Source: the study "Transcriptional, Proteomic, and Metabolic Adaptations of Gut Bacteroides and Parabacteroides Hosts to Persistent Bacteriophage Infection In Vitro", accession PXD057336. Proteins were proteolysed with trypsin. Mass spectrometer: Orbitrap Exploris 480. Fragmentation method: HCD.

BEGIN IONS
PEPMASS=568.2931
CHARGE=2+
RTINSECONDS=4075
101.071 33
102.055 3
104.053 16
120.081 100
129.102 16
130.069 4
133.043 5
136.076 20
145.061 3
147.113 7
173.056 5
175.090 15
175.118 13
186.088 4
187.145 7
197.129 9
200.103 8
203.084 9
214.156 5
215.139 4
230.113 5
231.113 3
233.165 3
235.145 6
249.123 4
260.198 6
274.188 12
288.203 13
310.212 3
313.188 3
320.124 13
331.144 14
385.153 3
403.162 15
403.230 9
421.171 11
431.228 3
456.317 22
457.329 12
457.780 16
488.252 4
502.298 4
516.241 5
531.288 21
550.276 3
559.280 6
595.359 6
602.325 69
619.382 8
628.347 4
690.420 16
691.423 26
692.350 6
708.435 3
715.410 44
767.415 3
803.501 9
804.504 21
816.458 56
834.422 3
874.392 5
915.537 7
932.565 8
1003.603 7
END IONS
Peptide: DGFTLAQEVR
Confidence: 0.99
Mass error: +4.1 ppm | Order not shown by the fragments: D1-G2
Ions assigned: 101.071 (imm Q) | 102.055 (imm E) | 120.081 (imm F) | 145.061 (a2) | 173.056 (b2) | 175.118 (y1) | 187.145 (int TL-CO) | 197.129 (int TL-H2O) | 200.103 (int AQ) | 215.139 (int TL) | 231.113 (int FT-H2O) | 249.123 (int FT) | 274.188 (y2) | 313.188 (int LAQ) | 320.124 (b3) | 403.162 (b4-H2O) | 403.230 (y3) | 421.171 (b4) | 516.241 (b5-H2O) | 531.288 (y4) | 559.280 (p-H2O++) | 602.325 (y5) | 715.410 (y6) | 816.458 (y7)
Looks chimeric with: MAQIAYPVIK, charge 2, m/z 567.32; its peaks: 147.113 (y1) | 203.084 (b2) | 260.198 (y2) | 331.144 (b3) | 456.317 (y4) | 619.382 (y5) | 690.420 (y6) | 803.501 (y7)